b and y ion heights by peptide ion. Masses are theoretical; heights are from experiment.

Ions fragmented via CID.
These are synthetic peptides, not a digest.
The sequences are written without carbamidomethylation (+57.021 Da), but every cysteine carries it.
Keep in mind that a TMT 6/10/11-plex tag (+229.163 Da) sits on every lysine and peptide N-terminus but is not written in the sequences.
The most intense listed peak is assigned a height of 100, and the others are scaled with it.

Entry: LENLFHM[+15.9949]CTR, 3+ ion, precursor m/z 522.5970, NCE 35
699.424 : 100 b4
846.492 : 78 b5
586.340 : 67 b3
720.292 : 56 y5
360.649 : 44 y5 2+
492.279 : 44 b6 2+
583.233 : 44 y4
472.297 : 33 b2
434.184 : 22 y6 2+
436.197 : 22 y3
565.797 : 11 b7 2+
696.336 : 11 b9 2+

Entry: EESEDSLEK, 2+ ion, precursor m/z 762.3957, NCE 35
705.434 : 100 y4
819.357 : 97 b5
820.461 : 40 y5
376.276 : 28 y1
1148.516 : 25 b8
1036.536 : 24 y7
488.255 : 21 b2
704.330 : 18 b4
505.318 : 15 y2
359.213 : 14 b1
1165.579 : 13 y8
906.389 : 8 b6
1019.473 : 8 b7
575.287 : 7 b3
618.402 : 7 y3
949.504 : 6 y6

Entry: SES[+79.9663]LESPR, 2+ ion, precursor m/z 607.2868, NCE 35
359.204 : 100 y3
855.370 : 66 b5
272.172 : 51 y2
601.330 : 29 y5
446.245 : 19 b2
488.246 : 17 y4
942.402 : 12 b6
768.329 : 7 y6
175.119 : 6 y1
726.327 : 5 b4
1039.455 : 5 b7
317.202 : 4 b1
449.189 : 2 y7 2+
613.243 : 2 b3
897.371 : 1 y7

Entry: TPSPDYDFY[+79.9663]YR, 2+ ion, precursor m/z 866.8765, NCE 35
728.280 : 100 y4
1006.371 : 88 y6
727.382 : 50 b5
331.218 : 39 b1
1005.473 : 34 b7
515.303 : 16 b3
1402.535 : 15 y10
1305.482 : 13 y9
1218.450 : 12 y8
843.307 : 8 y5
581.212 : 5 y3
653.245 : 4 y9 2+
1121.398 : 4 y7
1152.541 : 4 b8
612.355 : 3 b4
701.771 : 3 y10 2+
890.446 : 3 b6
1395.571 : 3 b9
428.271 : 2 b2
609.729 : 2 y8 2+
1558.634 : 2 b10
338.182 : 1 y2

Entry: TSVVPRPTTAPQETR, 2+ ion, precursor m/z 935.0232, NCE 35
903.453 : 100 y8
1593.880 : 100 b13
616.387 : 56 b4
1000.506 : 37 y9
847.967 : 30 b14 2+
517.318 : 26 b3
869.541 : 26 b6
1694.927 : 23 b14
1239.726 : 21 b10
276.167 : 19 y2
797.444 : 16 b13 2+
630.321 : 14 y5
1253.660 : 14 y11
726.402 : 12 y13 2+
627.333 : 9 y11 2+
676.868 : 9 y12 2+
701.358 : 9 y6
418.250 : 7 b2
732.922 : 7 b12 2+
769.918 : 7 y14 2+
802.405 : 7 y7
1336.779 : 7 b11
331.218 : 5 b1
713.440 : 5 b5
966.593 : 5 b7
1168.689 : 5 b9
1464.837 : 5 b12
534.324 : 2 b8 2+
620.367 : 2 b10 2+
1352.728 : 2 y12

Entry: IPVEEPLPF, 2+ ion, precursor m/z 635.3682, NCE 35
1007.597 : 100 b7
263.139 : 59 y2
797.461 : 27 b5
473.276 : 16 y4
927.482 : 7 y8
343.254 : 5 b1
539.375 : 4 b3
602.318 : 4 y5
668.418 : 4 b4
731.361 : 1 y6

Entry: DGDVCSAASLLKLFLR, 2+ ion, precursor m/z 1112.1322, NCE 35
940.037 : 100 y15 2+
854.013 : 86 y13 2+
968.534 : 53 b14 2+
517.246 : 45 b3
1707.019 : 36 y13
1025.076 : 24 b15 2+
1218.814 : 21 y8
1289.851 : 20 y9
1005.451 : 18 b8
1607.950 : 18 y12
838.458 : 17 b12 2+
1018.697 : 17 y6
1447.920 : 16 y11
895.000 : 14 b13 2+
905.613 : 14 y5
1360.888 : 14 y10
934.414 : 13 b7
863.377 : 12 b6
804.479 : 9 y12 2+
1879.067 : 9 y15
616.314 : 8 b4
548.355 : 7 y4
776.345 : 7 b5
1131.781 : 7 y7
345.197 : 6 b1
724.464 : 6 y11 2+
1092.483 : 6 b9
1318.651 : 6 b11
1205.567 : 5 b10
1675.909 : 5 b12
402.219 : 3 b2
435.271 : 3 y3
1788.993 : 3 b13
1936.061 : 3 b14
609.910 : 2 y8 2+
645.429 : 2 y9 2+
680.948 : 2 y10 2+
911.527 : 2 y14 2+
1822.046 : 2 y14

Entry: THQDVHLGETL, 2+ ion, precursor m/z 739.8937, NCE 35
711.362 : 100 b4
474.248 : 85 b6 2+
623.823 : 80 b9 2+
530.790 : 56 b7 2+
810.431 : 56 b5
674.346 : 47 b10 2+
768.425 : 45 y7
947.490 : 42 b6
559.301 : 32 b8 2+
669.357 : 24 y6
532.298 : 11 y5
1060.574 : 8 b7
468.277 : 6 b2
596.335 : 6 b3
405.719 : 4 b5 2+
883.452 : 3 y8
1148.569 : 3 y10
331.218 : 2 b1
1011.511 : 2 y9
233.150 : 1 y2
1117.595 : 1 b8